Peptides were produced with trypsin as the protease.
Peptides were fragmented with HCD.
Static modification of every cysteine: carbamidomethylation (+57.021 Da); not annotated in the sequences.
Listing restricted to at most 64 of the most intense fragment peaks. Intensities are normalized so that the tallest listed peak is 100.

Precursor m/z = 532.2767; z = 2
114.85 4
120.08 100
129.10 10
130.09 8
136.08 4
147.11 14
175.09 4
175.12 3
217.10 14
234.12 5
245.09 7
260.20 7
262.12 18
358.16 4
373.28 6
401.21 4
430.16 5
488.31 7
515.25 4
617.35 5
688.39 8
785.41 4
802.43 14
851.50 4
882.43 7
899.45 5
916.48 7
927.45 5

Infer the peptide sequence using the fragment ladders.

Charge 2+ and m/z 532.2767 put the neutral mass of the precursor at 1062.539 Da.

y ladder, starting at 19.018 for water plus a proton, read from the C-terminus:
y1 147.11: +128.09 = K
y2 260.20: +113.09 = L/I
y3 373.28: +113.08 = L/I
y4 488.31: +115.03 = D
y5 617.35: +129.04 = E
y6 688.39: +71.04 = A
y7 802.43: +114.04 = N
y8 916.48: +114.05 = N
Between the last y ion and the whole peptide (MH+): 147.07 = F

The peptide assignment is FNNAEDLIK, for which the calculated mass is 1062.535 Da. The ladders do not distinguish L from I.

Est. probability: 99%
What each peak is:
* 120.08 = imm(F)
* 129.10 = y1-H2O
* 130.09 = y1-NH3
* 147.11 = y1
* 234.12 = a2
* 245.09 = b2-NH3
* 260.20 = y2
* 262.12 = b2
* 358.16 = internal EDL
* 373.28 = y3
* 430.16 = internal NAED
* 488.31 = y4
* 617.35 = y5
* 688.39 = y6
* 785.41 = y7-NH3
* 802.43 = y7
* 899.45 = y8-NH3
* 916.48 = y8